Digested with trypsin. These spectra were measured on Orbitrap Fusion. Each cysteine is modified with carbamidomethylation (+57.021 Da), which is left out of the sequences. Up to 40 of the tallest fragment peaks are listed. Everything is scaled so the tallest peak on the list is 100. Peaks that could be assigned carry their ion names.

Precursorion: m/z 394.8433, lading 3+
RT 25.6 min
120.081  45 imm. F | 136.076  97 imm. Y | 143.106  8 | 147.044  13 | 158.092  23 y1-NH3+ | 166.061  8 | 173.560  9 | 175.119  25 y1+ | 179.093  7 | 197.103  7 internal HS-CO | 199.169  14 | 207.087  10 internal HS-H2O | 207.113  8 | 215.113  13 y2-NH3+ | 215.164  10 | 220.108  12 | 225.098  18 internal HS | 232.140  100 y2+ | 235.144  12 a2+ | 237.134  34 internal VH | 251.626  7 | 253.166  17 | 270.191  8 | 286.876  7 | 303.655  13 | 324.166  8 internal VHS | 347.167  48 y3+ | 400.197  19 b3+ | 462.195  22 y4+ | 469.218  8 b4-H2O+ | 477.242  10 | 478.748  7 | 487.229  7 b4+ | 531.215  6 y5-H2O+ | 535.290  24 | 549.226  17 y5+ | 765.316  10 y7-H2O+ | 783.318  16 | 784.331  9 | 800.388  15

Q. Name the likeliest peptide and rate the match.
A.
1. YVHSFSDDGR	very strong

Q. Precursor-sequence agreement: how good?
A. Calculation gives m/z 394.8440, hence an error of -1.8 ppm.

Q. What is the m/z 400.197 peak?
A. The ion b3+ gives the peak at m/z 400.197; it corresponds to the first 3 residues (YVH), charge 1+.